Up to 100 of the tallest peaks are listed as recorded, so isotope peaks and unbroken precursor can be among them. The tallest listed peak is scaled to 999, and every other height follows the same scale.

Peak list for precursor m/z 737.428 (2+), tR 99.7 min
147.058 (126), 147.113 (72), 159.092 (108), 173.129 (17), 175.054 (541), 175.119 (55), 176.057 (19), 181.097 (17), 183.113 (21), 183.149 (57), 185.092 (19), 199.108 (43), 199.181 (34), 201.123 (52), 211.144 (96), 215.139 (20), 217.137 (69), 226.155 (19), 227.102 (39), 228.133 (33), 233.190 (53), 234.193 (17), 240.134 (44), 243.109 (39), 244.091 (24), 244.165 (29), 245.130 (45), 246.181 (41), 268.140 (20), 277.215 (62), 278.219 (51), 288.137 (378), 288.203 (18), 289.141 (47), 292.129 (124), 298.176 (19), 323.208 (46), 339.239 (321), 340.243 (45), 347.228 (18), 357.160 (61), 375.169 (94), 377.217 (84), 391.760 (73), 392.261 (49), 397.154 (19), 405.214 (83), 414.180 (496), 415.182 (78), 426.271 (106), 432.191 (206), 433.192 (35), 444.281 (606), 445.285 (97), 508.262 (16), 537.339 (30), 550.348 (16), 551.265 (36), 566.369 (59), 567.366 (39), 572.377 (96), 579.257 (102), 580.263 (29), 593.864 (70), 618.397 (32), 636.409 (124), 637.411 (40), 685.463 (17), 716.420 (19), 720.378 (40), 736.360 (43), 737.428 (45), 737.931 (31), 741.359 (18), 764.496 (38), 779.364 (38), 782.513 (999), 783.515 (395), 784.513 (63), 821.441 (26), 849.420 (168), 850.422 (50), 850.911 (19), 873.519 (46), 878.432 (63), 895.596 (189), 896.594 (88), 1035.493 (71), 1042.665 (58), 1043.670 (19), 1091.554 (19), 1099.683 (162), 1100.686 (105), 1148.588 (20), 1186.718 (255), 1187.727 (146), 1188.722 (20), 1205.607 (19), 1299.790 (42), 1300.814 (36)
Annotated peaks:
a1+ 147.058
y1+ 147.113
int LS-CO 173.129
b1+ 175.054
b1+ M+1 176.057
int PT-H2O 181.097
int LS-H2O 183.113
int IP-CO 183.149
int PT 199.108
int LS 201.123
int IP 211.144
int KP 226.155
y2+ 246.181
b2+ 288.137
b2+ M+1 289.141
int SGF 292.129
int PTV 298.176
int PLK 339.239
int PLK M+1 340.243
y3+ 347.228
b3-H2O+ 357.160
b3+ 375.169
y7++ 391.760
y7++ M+1 392.261
int LSGF 405.214
b4-H2O+ 414.180
b4-H2O+ M+1 415.182
y4-H2O+ 426.271
b4+ 432.191
b4+ M+1 433.192
y4+ 444.281
y4+ M+1 445.285
int PLKPT 537.339
y10++ 550.348
a5+ 551.265
y5+ 572.377
b5+ 579.257
b5+ M+1 580.263
y11++ 593.864
int PLKPTV 636.409
int PLKPTV M+1 637.411
y6+ 685.463
precursor++ 737.428
precursor++ M+1 737.931
y7-H2O+ 764.496
y7+ 782.513
y7+ M+1 783.515
y7+ M+2 784.513
y8+ 895.596
y8+ M+1 896.594
y9+ 1042.665
y9+ M+1 1043.670
y10+ 1099.683
y10+ M+1 1100.686
y11+ 1186.718
y11+ M+1 1187.727
y11+ M+2 1188.722
Possible peptides:
* (+43.01)-MLSGFIPLKPTVK [90%]
PTMs: carbamylation on the N-terminus; Matched intensity: 80%; Backbone bonds with an ion: 12 of 12; Observed mass: 1472.841 Da; Residues the ladder does not order: none

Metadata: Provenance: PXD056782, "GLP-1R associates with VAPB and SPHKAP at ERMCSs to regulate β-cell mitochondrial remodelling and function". The specimen is from Rattus norvegicus. The study asks how the activated GLP-1 receptor in pancreatic beta cells links to mitochondrial remodelling. Anti-FLAG co-immunoprecipitates from rat INS-1 832/3 cells stably expressing SNAP/FLAG-tagged human GLP-1R were analysed by label-free LC-MS/MS to define receptor interactors under vehicle versus brief agonist stimulation. Protein cleavage by trypsin. The instrument in this experiment was Q Exactive; ions were fragmented by HCD.